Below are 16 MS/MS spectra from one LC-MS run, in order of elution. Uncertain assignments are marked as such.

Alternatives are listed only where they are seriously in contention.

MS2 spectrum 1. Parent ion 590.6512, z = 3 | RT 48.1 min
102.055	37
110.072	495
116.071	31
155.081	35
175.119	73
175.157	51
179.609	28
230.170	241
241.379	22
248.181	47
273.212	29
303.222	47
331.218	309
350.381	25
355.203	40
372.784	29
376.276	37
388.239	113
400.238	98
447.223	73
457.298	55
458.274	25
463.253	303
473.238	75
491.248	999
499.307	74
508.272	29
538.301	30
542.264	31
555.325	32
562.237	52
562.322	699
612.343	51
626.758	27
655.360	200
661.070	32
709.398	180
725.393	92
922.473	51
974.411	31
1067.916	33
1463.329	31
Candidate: unidentified

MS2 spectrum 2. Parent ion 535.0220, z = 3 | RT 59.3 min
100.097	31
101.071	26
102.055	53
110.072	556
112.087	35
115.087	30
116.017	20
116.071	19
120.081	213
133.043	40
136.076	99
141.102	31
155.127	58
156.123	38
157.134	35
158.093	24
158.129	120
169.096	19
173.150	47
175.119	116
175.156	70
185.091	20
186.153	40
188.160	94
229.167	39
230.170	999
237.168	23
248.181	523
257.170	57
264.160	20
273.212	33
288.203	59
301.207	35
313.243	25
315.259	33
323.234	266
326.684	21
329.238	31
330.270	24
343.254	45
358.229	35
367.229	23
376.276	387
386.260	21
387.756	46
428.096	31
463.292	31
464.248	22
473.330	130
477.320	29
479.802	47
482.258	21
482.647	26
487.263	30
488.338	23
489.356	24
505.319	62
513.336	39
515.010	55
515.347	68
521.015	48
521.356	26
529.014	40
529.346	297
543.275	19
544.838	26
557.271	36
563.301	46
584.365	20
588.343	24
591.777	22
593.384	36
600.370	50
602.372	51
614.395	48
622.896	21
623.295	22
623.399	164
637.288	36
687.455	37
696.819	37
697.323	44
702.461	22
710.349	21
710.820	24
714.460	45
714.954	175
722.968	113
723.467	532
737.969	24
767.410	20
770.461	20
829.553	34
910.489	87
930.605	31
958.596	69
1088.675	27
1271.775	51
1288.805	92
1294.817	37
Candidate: no peptide assigned

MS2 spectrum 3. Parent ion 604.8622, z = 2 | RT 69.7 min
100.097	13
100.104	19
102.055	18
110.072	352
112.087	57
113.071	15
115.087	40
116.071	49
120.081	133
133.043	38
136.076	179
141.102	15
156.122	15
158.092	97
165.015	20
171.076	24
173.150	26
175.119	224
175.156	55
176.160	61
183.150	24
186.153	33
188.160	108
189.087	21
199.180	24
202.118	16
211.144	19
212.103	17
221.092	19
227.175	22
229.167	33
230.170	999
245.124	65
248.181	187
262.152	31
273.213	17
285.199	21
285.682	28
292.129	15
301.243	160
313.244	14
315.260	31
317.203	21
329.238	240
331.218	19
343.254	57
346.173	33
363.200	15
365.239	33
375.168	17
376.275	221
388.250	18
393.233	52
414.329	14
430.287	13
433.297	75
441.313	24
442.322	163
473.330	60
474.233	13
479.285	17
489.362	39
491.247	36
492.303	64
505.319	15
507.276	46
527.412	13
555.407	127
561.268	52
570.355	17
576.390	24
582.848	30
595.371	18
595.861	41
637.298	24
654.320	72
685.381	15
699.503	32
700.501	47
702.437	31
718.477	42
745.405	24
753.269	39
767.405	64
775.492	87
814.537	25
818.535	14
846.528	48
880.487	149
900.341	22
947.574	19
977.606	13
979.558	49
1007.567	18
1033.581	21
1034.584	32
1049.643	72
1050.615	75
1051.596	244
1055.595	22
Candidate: no peptide assigned

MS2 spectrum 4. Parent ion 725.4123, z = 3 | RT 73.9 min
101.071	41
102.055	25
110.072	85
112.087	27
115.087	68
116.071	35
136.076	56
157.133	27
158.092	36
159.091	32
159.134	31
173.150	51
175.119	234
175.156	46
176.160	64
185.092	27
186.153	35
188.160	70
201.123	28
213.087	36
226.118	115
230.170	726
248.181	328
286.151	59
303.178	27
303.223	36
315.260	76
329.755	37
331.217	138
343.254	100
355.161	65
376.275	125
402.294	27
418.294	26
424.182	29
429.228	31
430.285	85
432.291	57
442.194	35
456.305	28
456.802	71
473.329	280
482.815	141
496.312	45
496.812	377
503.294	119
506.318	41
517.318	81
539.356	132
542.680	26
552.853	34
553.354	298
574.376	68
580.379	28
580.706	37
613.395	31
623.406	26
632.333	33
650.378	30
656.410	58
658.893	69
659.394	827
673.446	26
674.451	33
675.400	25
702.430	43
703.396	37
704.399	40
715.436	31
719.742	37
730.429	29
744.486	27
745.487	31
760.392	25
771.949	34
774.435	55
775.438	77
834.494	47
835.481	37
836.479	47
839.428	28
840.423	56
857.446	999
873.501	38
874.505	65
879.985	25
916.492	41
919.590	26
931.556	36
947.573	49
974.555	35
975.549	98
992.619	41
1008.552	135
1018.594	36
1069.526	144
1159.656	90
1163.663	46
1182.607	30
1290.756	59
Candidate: (tmt)-LYK(tmt)ELPDPQESIQR
Certainty: confident
Mods: a TMT 6/10/11-plex tag on the N-terminus and a TMT 6/10/11-plex tag on K3 | Calculated mass: 2173.2149 Da | Protein: Serotransferrin (TF, Q29443) | Residues: 153-166
Matched peaks:
* 101.07 = immonium Q
* 102.06 = immonium E
* 112.09 = immonium R-NH3
* 136.08 = immonium Y
* 158.09 = y1-NH3
* 175.12 = y1
* 185.09 = int. PD-CO
* 201.12 = int. SI
* 213.09 = int. PD
* 226.12 = int. PQ
* 230.17 = tag ion
* 286.15 = y2-NH3
* 303.18 = y2
* 315.26 = a1
* 343.25 = b1
* 355.16 = int. PQE
* 429.23 = y7 2+
* 432.29 = b3 2+
* 442.19 = int. PQES
* 496.81 = b4 2+
* 503.29 = y4
* 506.32 = b2
* 553.35 = b5 2+
* 632.33 = y5
* 659.39 = b7 2+
* 719.74 = p-NH3 3+
* 760.39 = y6
* 771.95 = b9 2+
* 836.48 = b10 2+
* 839.43 = y7-H2O
* 840.42 = y7-NH3
* 857.45 = y7
* 879.99 = b11 2+
* 916.49 = y13 2+
* 992.62 = b4
* 1069.53 = y9
* 1182.61 = y10
Probably co-isolated: (tmt)-TVSWAVTPK(tmt)/2 at m/z 723.94, with y1 376.28, b2 430.29, y2 473.33, b3 517.32, y3 574.38, y4 673.45, b4 703.40, y5 744.49, b5 774.44, b6 873.50, b7 974.56

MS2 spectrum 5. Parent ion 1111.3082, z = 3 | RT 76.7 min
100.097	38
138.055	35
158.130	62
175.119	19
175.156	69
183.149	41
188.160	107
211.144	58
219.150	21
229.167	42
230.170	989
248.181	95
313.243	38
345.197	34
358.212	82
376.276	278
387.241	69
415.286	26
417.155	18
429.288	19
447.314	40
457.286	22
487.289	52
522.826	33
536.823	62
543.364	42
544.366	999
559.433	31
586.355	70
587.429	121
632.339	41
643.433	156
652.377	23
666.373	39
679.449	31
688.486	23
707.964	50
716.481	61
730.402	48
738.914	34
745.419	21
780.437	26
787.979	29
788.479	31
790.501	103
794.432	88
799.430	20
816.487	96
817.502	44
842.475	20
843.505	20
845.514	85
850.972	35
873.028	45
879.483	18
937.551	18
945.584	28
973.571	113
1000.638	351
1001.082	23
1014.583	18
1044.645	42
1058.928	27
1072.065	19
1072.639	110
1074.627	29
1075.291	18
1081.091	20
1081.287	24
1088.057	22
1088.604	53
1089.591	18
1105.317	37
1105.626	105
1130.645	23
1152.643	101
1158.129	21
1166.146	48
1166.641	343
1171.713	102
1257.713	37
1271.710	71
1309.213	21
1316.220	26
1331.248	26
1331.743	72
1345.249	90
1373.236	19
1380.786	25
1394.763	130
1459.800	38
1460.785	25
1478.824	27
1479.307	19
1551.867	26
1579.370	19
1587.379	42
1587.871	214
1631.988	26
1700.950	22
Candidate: (tmt)-K(tmt)EEQVVC(cam)QQLGC(cam)GK(tmt)PIFVPAK(tmt)
Certainty: confident
Mods: a TMT 6/10/11-plex tag on the N-terminus, a TMT 6/10/11-plex tag on K1, carbamidomethylation on C7, carbamidomethylation on C12, a TMT 6/10/11-plex tag on K14 and a TMT 6/10/11-plex tag on K21 | Calculated mass: 3330.8968 Da | Protein: CD5 molecule like (CD5L, A6QNW7) | Residues: 375-395
Matched peaks:
* 183.15 = int. PI-CO
* 211.14 = int. PI
* 230.17 = tag ion
* 358.21 = int. PIF
* 376.28 = y1
* 387.24 = y5-NH3 2+
* 415.29 = int. GK(tmt)
* 417.16 = int. C(cam)QQ
* 447.31 = y2
* 487.29 = b4 2+
* 536.82 = b5 2+
* 544.37 = y3
* 559.43 = a1
* 586.36 = b6 2+
* 587.43 = b1
* 632.34 = int. GC(cam)GK(tmt)
* 643.43 = y4
* 666.37 = b7 2+
* 679.45 = y8 2+
* 707.96 = y9 2+
* 730.40 = b8 2+
* 787.98 = y10 2+
* 788.48 = y10 2+ isotope
* 790.50 = y5
* 794.43 = b9 2+
* 816.49 = y11 2+
* 845.51 = b3
* 850.97 = b10 2+
* 873.03 = y12 2+
* 879.48 = b11 2+
* 973.57 = b4
* 1000.64 = y7
* 1001.08 = y14 2+
* 1044.65 = a5
* 1072.64 = b5
* 1081.09 = y15 2+
* 1105.63 = p-NH3 3+
* 1130.65 = y16 2+
* 1158.13 = b14-NH3 2+
* 1166.64 = b14 2+
* 1171.71 = b6
* 1271.71 = b16 2+
* 1331.74 = b7
* 1345.25 = b17 2+
* 1373.24 = y20 2+
* 1394.76 = b18 2+
* 1459.80 = b8
* 1478.82 = b20 2+
* 1587.87 = b9
* 1631.99 = y11
* 1700.95 = b10

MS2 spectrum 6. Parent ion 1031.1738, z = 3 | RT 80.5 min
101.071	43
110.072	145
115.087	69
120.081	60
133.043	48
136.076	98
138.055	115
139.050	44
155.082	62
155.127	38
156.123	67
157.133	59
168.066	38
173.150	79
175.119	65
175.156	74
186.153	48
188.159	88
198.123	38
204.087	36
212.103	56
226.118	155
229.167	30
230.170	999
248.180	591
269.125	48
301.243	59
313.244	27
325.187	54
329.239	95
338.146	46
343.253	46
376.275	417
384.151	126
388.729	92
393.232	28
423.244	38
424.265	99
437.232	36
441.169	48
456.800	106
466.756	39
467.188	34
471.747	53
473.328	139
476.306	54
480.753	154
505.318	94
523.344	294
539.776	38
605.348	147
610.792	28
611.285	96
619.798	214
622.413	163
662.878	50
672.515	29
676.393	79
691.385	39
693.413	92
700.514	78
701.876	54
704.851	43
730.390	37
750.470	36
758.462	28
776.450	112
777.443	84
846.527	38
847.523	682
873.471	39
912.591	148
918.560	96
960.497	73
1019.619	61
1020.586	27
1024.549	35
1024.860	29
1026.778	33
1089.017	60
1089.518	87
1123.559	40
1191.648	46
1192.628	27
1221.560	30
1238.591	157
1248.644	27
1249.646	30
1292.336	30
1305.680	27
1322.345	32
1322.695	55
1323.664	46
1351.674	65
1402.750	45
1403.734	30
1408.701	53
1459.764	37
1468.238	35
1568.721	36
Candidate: (tmt)-VFEAM(ox)NSYDLGC(cam)GPGGGDTAPQVFK(tmt)
Certainty: probable
Mods: a TMT 6/10/11-plex tag on the N-terminus, oxidation on M5, carbamidomethylation on C12 and a TMT 6/10/11-plex tag on K25 | Calculated mass: 3090.4833 Da
Matched peaks:
* 101.07 = immonium Q
* 120.08 = immonium F
* 133.04 = immonium C(cam)
* 136.08 = immonium Y
* 212.10 = int. GPG
* 230.17 = tag ion
* 269.13 = int. GPGG
* 301.24 = a1
* 325.19 = int. PQV
* 329.24 = b1
* 376.28 = y1
* 384.15 = int. PGGGD
* 424.27 = y5 2+
* 476.31 = b2
* 523.34 = y2
* 605.35 = b3
* 622.41 = y3
* 676.39 = b4
* 701.88 = y12 2+
* 730.39 = y13 2+
* 750.47 = y4
* 847.52 = y5
* 873.47 = b6-CH4SO
* 918.56 = y6
* 960.50 = b7-CH4SO
* 1123.56 = b8-CH4SO
* 1191.65 = y9
* 1238.59 = b9-CH4SO
* 1351.67 = b10-CH4SO
* 1402.75 = y12
* 1408.70 = b11-CH4SO
* 1459.76 = y13
* 1568.72 = b12-CH4SO

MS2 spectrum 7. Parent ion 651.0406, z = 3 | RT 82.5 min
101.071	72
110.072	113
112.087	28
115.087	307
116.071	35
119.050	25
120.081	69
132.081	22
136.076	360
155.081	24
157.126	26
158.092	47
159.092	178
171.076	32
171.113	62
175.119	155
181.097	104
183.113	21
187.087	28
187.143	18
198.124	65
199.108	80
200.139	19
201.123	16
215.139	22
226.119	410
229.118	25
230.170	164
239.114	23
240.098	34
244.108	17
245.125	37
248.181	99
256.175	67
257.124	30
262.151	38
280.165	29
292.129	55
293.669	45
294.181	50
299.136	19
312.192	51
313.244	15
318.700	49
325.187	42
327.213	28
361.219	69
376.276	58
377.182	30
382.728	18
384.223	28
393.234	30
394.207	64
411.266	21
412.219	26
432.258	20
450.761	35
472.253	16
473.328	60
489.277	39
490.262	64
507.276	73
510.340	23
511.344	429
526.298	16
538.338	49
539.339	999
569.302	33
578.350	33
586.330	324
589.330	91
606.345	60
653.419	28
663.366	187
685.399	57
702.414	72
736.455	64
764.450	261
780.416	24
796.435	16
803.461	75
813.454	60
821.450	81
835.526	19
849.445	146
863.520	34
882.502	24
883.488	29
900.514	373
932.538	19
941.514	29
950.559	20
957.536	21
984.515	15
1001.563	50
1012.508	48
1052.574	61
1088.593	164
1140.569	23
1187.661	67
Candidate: no confident match
Seems to contain ions of: (tmt)-YNVGWYQQVPGSGLR/3 at m/z 651.68, with y1 175.12, y4 432.26, y5 489.28, b2 507.28, y6 586.33, b3 606.35, b4 663.37, y7 685.40, y8 813.45, b5 849.45, y9 941.51, b6 1012.51, b7 1140.57

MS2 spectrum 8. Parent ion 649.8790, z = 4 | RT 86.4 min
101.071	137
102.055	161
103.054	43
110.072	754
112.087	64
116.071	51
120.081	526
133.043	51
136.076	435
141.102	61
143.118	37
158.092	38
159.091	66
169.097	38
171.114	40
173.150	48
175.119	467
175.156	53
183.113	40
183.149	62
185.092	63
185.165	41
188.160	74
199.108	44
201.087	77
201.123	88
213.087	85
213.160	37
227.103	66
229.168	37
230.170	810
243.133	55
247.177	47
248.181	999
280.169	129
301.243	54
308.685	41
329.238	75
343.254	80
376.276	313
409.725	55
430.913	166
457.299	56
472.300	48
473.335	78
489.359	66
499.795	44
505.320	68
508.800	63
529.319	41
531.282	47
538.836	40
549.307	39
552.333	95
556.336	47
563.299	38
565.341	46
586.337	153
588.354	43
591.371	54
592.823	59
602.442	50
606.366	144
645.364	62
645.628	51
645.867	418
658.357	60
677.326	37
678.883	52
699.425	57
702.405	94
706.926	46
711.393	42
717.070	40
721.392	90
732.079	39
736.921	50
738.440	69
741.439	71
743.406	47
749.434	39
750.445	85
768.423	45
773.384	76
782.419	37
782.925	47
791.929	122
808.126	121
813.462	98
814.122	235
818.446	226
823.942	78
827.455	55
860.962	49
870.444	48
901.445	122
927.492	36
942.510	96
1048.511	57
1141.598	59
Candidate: (tmt)-VQELQDK(tmt)LSPLAQELRDR
Certainty: likely
Matched peaks:
* 101.07 = immonium Q
* 102.06 = immonium E
* 112.09 = immonium R-NH3
* 158.09 = y1-NH3
* 175.12 = y1
* 230.17 = tag ion
* 280.17 = y4 2+
* 301.24 = a1
* 329.24 = b1
* 457.30 = b2
* 549.31 = y9 2+
* 552.33 = y12 3+
* 586.34 = b3
* 592.82 = y10 2+
* 699.43 = b4
* 706.93 = b8 2+
* 741.44 = b9-H2O 2+
* 750.45 = b9 2+
* 808.13 = b17 3+
* 870.44 = y7-NH3
* 942.51 = b6

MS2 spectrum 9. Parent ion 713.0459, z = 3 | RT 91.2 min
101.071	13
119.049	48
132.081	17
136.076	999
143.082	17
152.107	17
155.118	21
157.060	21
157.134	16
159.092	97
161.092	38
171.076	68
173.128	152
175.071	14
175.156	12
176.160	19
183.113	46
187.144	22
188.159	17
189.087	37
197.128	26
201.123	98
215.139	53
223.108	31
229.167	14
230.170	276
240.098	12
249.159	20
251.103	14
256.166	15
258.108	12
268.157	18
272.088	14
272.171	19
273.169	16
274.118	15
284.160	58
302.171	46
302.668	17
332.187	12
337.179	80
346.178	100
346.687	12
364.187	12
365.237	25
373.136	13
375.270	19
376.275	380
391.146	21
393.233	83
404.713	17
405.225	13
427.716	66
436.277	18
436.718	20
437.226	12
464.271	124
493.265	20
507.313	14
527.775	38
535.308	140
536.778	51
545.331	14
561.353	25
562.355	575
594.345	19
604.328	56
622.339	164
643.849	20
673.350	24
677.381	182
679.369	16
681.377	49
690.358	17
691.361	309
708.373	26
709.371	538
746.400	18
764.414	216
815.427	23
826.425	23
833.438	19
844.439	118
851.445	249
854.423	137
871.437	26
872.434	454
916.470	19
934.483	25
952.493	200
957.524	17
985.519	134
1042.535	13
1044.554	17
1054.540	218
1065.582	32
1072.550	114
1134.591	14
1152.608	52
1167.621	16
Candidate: (tmt)-YAASSYLSLTSSDWK(tmt)
Certainty: confident
Mods: a TMT 6/10/11-plex tag on the N-terminus and a TMT 6/10/11-plex tag on K15 | Calculated mass: 2136.1145 Da
Matched peaks:
* 136.08 = immonium Y
* 143.08 = int. AA
* 157.06 = int. SS-H2O
* 159.09 = immonium W
* 161.09 = int. TS-CO
* 171.08 = int. TS-H2O
* 173.13 = int. LS-CO
* 175.07 = int. SS
* 183.11 = int. LS-H2O
* 187.14 = int. LT-CO
* 189.09 = int. TS
* 197.13 = int. LT-H2O
* 201.12 = int. LS
* 215.14 = int. LT
* 223.11 = int. SY-CO
* 230.17 = tag ion
* 251.10 = int. SY
* 273.17 = y2-NH3 2+
* 284.16 = int. SLT-H2O
* 302.17 = int. SLT
* 346.18 = int. SYL-H2O
* 364.19 = int. SYL
* 365.24 = a1
* 376.28 = y1
* 391.15 = int. TSSD
* 393.23 = b1
* 436.28 = a2
* 464.27 = b2
* 507.31 = a3
* 535.31 = b3
* 545.33 = y2-NH3
* 562.36 = y2
* 594.35 = a4
* 604.33 = b4-H2O
* 622.34 = b4
* 677.38 = y3
* 681.38 = a5
* 691.36 = b5-H2O
* 709.37 = b5
* 746.40 = y4-H2O
* 764.41 = y4
* 833.44 = y5-H2O
* 844.44 = a6
* 851.45 = y5
* 854.42 = b6-H2O
* 872.43 = b6
* 934.48 = y6-H2O
* 952.49 = y6
* 957.52 = a7
* 985.52 = b7
* 1044.55 = a8
* 1054.54 = b8-H2O
* 1065.58 = y7
* 1072.55 = b8
* 1134.59 = y8-H2O
* 1152.61 = y8
* 1167.62 = b9-H2O

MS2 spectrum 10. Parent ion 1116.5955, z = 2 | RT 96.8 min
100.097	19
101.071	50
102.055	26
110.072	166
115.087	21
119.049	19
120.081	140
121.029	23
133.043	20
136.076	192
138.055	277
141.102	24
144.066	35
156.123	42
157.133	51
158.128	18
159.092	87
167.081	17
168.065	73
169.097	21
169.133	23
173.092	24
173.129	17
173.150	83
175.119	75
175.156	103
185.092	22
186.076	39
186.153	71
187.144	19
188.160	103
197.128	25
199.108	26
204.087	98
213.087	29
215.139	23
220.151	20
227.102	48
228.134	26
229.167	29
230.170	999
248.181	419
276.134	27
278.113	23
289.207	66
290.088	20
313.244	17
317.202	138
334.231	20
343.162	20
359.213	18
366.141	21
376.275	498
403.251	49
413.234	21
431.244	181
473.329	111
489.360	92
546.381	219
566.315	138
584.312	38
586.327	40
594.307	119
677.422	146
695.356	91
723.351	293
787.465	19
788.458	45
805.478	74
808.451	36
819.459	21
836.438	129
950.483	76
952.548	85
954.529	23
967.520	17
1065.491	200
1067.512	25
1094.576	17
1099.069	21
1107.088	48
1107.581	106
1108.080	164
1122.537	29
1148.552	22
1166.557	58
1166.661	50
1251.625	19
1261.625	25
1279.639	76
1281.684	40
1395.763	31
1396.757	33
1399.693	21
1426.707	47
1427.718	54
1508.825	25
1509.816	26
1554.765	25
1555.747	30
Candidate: no confident match

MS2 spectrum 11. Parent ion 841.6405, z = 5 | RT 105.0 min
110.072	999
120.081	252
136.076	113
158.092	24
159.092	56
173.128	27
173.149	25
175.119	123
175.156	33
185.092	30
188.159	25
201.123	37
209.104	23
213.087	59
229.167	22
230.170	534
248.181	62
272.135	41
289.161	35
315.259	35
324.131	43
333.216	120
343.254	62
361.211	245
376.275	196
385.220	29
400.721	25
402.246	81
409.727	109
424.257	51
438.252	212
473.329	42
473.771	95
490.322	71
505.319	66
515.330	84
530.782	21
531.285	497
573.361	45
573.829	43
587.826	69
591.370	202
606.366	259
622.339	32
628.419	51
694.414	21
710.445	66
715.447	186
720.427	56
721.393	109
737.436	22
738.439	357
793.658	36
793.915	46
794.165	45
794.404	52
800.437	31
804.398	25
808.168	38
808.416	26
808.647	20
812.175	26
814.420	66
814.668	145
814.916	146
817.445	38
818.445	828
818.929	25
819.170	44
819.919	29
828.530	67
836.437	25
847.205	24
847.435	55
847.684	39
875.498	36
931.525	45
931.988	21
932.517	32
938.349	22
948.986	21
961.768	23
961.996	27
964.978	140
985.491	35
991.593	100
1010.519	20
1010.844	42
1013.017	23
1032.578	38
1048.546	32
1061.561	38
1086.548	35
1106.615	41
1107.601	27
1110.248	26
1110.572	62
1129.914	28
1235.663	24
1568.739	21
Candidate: none found

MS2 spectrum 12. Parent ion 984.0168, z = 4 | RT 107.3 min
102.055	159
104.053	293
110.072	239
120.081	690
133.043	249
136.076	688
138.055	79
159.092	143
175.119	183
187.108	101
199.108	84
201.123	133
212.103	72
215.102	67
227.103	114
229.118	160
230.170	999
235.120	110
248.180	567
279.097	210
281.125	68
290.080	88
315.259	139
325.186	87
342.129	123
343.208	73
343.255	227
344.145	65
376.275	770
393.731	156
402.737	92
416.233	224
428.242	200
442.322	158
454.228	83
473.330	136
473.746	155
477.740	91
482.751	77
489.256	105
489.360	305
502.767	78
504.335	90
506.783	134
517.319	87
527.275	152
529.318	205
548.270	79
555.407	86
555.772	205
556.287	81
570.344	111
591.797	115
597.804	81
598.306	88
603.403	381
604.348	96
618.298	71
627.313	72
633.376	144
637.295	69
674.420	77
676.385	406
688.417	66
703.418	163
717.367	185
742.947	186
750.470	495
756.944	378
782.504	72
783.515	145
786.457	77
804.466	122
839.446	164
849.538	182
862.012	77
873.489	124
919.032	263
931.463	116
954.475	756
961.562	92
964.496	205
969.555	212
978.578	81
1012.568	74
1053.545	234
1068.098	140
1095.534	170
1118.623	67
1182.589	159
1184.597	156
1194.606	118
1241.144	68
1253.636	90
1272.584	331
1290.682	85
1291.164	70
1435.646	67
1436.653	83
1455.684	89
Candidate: (tmt)-ADLFYDVEASDLETPK(tmt)DIVTNC(cam)EVFNLK(tmt)
Certainty: confident
Mods: a TMT 6/10/11-plex tag on the N-terminus, a TMT 6/10/11-plex tag on K16, carbamidomethylation on C22 and a TMT 6/10/11-plex tag on K28 | Calculated mass: 3932.0374 Da
Matched peaks:
* 102.06 = immonium E
* 120.08 = immonium F
* 133.04 = immonium C(cam)
* 136.08 = immonium Y
* 230.17 = tag ion
* 344.15 = int. DVE
* 376.28 = y1
* 416.23 = b2
* 489.36 = y2
* 529.32 = b3
* 570.34 = int. PK(tmt)D
* 603.40 = y3
* 676.39 = b4
* 750.47 = y4
* 839.45 = b5
* 849.54 = y5
* 954.48 = b6
* 961.56 = y6-NH3
* 978.58 = y6
* 1053.55 = b7
* 1068.10 = y14 2+
* 1118.62 = y15 2+
* 1182.59 = b8
* 1184.60 = b17 2+
* 1241.14 = b18 2+
* 1290.68 = b19 2+
* 1455.68 = b11

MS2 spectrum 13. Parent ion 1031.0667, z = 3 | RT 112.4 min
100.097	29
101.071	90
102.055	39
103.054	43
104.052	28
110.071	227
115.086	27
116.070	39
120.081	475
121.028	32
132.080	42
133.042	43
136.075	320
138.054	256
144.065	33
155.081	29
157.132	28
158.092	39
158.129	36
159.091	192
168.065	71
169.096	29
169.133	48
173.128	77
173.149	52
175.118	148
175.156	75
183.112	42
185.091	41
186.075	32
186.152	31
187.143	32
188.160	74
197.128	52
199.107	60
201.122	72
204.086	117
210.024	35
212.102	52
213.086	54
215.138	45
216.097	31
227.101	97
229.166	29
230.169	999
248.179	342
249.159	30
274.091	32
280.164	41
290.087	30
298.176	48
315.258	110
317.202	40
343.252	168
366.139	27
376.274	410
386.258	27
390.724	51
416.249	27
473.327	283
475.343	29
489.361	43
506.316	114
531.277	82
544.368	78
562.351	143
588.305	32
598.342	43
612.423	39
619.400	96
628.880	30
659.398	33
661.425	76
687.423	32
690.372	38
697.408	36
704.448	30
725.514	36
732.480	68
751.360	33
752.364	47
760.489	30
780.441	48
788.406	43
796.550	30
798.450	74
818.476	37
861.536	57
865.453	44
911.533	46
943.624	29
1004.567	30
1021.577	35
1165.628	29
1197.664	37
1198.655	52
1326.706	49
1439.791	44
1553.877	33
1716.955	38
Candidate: no reliable match

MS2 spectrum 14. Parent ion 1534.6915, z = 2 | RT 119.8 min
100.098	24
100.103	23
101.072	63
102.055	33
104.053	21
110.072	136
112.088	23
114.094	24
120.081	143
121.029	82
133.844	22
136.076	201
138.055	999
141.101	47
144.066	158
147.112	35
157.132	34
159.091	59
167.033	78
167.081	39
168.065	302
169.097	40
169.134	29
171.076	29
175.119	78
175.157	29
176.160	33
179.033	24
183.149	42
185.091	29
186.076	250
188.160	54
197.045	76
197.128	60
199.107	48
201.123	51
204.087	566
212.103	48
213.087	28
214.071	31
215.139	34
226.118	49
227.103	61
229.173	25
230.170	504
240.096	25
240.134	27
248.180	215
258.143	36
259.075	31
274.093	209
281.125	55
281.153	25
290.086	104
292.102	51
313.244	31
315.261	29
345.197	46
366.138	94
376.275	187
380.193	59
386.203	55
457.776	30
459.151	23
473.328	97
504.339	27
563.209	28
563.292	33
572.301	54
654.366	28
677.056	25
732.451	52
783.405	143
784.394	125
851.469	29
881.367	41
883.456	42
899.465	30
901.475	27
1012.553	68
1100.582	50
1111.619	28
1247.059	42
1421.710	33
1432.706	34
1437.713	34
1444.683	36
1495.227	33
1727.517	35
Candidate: unidentified

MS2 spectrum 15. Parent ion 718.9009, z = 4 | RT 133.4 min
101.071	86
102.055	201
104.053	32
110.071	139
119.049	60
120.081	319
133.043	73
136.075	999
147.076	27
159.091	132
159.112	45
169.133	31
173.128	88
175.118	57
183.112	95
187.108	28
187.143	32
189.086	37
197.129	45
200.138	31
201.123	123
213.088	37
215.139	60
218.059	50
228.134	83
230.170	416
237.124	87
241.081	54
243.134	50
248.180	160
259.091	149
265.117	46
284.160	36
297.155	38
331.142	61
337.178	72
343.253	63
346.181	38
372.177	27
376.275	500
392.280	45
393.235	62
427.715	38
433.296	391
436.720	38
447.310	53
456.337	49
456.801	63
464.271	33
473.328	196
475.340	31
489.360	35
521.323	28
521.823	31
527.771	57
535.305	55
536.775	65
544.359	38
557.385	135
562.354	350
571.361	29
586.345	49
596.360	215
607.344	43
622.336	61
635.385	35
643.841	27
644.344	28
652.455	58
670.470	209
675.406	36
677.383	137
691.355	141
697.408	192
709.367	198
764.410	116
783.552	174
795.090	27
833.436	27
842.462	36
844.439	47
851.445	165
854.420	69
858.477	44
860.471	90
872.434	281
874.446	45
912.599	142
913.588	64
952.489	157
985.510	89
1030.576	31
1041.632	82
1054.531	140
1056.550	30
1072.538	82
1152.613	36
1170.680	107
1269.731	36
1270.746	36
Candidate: unidentified

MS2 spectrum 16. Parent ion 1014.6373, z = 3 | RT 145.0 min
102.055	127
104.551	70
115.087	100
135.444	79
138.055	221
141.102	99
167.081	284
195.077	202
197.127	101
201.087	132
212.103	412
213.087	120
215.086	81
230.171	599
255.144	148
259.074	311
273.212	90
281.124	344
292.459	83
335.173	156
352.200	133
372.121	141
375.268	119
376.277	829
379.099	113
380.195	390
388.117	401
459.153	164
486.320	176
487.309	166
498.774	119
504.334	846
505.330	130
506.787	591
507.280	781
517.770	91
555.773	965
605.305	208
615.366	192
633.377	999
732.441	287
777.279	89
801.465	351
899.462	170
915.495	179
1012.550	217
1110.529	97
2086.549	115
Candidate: not identified

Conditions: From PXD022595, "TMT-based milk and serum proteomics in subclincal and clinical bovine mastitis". The sample analysed here came from Bos taurus. Experimental condition: material: serum. Protease: trypsin. Spectra from Q Exactive.